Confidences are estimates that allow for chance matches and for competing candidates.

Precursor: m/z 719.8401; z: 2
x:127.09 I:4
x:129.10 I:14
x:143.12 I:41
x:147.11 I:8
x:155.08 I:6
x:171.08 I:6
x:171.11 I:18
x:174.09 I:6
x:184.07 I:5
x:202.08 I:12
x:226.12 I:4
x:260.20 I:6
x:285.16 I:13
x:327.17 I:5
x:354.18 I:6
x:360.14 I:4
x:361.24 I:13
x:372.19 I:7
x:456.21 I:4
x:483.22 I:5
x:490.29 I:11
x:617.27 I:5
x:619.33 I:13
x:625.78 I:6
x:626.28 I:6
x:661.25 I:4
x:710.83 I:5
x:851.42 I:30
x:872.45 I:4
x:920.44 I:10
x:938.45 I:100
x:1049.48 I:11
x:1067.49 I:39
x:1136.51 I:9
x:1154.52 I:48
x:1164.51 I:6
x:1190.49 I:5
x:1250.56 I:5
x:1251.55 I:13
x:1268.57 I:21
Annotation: 129.10 y1-H2O | 143.12 a2 | 147.11 y1 | 171.11 b2 | 174.09 int(NS-CO) | 184.07 int(NS-H2O) | 202.08 int(NS) | 260.20 y2 | 285.16 b3 | 354.18 b4-H2O | 360.14 int(TEE) | 361.24 y3 | 372.19 b4 | 483.22 b5-H2O | 490.29 y4 | 619.33 y5 | 625.78 y11-H2O^2 | 626.28 y11-H2O^2 isotope | 710.83 precursor-H2O^2 | 851.42 y7 | 920.44 y8-H2O | 938.45 y8 | 1049.48 y9-H2O | 1067.49 y9 | 1136.51 y10-H2O | 1154.52 y10 | 1250.56 y11-H2O | 1251.55 y11-NH3 | 1268.57 y11
Candidate: GLNSESMTEETLK (99%)
Mods: none
Precursor mass error: -0.1 ppm
Matched intensity: 90%
Bond coverage: 10 of 12
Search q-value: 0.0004
Protein: Carbamoyl-phosphate synthase [ammonia], mitochondrial (CPS1, P31327)
Measured neutral mass: 1437.666 Da

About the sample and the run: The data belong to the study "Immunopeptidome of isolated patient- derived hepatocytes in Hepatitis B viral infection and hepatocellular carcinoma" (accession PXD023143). The origin of the sample is Homo sapiens. Sample details: extract: HLA-I bound peptides (immunoprecipitation). Digestion enzyme: none used. Measured on Orbitrap Fusion Lumos (HCD).